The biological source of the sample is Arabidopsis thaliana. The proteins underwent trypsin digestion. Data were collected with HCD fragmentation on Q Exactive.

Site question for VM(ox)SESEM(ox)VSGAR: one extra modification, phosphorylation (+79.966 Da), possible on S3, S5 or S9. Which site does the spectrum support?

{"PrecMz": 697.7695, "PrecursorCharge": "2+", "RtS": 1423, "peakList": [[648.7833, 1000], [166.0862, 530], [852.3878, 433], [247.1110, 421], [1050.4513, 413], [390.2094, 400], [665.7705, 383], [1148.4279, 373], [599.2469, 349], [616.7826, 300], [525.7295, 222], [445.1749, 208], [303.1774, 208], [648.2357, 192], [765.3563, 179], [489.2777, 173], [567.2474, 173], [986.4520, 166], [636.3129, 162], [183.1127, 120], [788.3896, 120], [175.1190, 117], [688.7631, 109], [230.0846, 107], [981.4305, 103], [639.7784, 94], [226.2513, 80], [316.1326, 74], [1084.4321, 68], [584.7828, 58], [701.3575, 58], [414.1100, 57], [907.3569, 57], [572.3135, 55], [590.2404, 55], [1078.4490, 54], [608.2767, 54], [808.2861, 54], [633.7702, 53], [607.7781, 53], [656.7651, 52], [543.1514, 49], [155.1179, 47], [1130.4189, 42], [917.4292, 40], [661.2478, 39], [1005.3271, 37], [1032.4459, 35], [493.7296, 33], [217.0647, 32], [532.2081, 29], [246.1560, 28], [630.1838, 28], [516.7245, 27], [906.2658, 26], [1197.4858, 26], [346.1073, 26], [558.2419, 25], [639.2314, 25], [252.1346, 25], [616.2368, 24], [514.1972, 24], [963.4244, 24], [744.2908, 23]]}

S3 bears the modification, and the peptide is VM(ox)S(ph)ESEM(ox)VSGAR. b3 at 414.1100, y8 at 852.3878 and y9 at 981.4305: consistent with S3, not with S5. The ion evidence from y4 at 390.2094, y7 at 765.3563 and y8 at 852.3878 matches a modified S3 and not a modification on S9.

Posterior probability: 99%
Fragment annotation:
175.1190 y1
183.1127 b2-64
246.1560 y2
247.1110 b2
303.1774 y3
316.1326 b3-98
390.2094 y4
414.1100 b3
445.1749 b4-98
489.2777 y5
525.7295 y10-98^2
532.2081 b5-98
543.1514 b4
572.3135 y6-64
599.2469 y11-98^2
616.2368 y11-64^2
630.1838 b5
636.3129 y6
639.2314 y11-18^2
648.2357 y11^2
648.7833 precursor-98^2
661.2478 b6-98
665.7705 precursor-64^2
688.7631 precursor-18^2
701.3575 y7-64
765.3563 y7
788.3896 y8-64
808.2861 b7-98
852.3878 y8
906.2658 b7
907.3569 b8-98
917.4292 y9-64
963.4244 y9-18
981.4305 y9
1005.3271 b8
1050.4513 y10-98
1084.4321 y10-64
1130.4189 y10-18
1148.4279 y10
1197.4858 y11-98